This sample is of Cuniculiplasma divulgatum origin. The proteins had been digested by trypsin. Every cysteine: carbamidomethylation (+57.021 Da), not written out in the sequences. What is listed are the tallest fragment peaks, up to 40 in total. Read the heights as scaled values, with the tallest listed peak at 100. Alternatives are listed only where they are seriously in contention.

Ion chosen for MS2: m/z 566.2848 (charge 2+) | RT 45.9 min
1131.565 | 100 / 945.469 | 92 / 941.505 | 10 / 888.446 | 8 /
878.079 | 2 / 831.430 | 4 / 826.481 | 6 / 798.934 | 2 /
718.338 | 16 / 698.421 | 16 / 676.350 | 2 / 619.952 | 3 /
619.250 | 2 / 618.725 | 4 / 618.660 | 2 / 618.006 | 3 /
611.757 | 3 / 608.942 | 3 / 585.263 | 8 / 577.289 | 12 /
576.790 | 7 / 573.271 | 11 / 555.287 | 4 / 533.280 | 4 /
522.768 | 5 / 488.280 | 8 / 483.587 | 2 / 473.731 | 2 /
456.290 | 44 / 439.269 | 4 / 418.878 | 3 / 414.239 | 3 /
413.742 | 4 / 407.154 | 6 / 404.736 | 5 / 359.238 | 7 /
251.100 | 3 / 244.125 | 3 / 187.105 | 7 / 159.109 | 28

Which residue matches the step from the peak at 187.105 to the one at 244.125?
Measured gap 57.020 versus residue mass 57.021: a match to glycine (G).

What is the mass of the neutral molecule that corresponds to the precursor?
1130.555 Da, the result of (m/z minus 1.00728) times 2.

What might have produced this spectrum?
SVGGLDDAIER
Certainty: 99%

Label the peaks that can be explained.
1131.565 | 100 precursor / 945.469 | 92 y_9 / 941.505 | 10 ? / 888.446 | 8 y_8 /
878.079 | 2 ? / 831.430 | 4 y_7 / 826.481 | 6 ? / 798.934 | 2 ? /
718.338 | 16 y_6 / 698.421 | 16 ? / 676.350 | 2 ? / 619.952 | 3 ? /
619.250 | 2 ? / 618.725 | 4 ? / 618.660 | 2 ? / 618.006 | 3 ? /
611.757 | 3 ? / 608.942 | 3 ? / 585.263 | 8 ? / 577.289 | 12 ? /
576.790 | 7 ? / 573.271 | 11 ? / 555.287 | 4 ? / 533.280 | 4 ? /
522.768 | 5 y_10^2 / 488.280 | 8 y_4 / 483.587 | 2 ? / 473.731 | 2 ? /
456.290 | 44 ? / 439.269 | 4 ? / 418.878 | 3 ? / 414.239 | 3 b_5 /
413.742 | 4 ? / 407.154 | 6 ? / 404.736 | 5 ? / 359.238 | 7 ? /
251.100 | 3 ? / 244.125 | 3 b_3 / 187.105 | 7 b_2 / 159.109 | 28 ?

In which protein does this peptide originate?
Methylisocitrate lyase (CPM_1494, A0A1R4A8J9), residues 165 to 175; the same sequence is also encoded elsewhere (other genes: 1).

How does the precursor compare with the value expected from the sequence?
Compared with the calculated m/z (566.2857), the error amounts to -1.5 ppm.

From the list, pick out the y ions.
y4, y6, y7, y8, y9 and y10.